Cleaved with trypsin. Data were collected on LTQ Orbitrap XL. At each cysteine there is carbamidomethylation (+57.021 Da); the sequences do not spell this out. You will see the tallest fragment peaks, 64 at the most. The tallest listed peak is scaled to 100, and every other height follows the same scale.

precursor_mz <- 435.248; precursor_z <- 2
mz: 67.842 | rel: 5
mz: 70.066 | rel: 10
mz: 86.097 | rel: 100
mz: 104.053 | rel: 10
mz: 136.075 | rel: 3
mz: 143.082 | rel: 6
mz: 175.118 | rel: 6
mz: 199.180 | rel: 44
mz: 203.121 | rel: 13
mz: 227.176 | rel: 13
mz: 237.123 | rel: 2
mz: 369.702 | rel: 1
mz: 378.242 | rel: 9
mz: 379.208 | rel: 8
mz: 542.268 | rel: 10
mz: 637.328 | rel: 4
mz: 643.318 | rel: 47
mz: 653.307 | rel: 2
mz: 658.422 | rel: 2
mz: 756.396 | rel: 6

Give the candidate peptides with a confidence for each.
LLTYGFR [0.99]

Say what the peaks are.
175.118 y1
379.208 y3
542.268 y4
643.318 y5
756.396 y6
227.176 b2
369.702 y6-H2O++
199.180 a2
86.097 immonium L/I
136.075 immonium Y

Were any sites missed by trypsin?
It has none.

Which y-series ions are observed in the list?
y1, y3, y4, y5 and y6.

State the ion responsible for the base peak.
m/z 86.097 = immonium L/I; the immonium ion of leucine or isoleucine.

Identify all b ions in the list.
b2.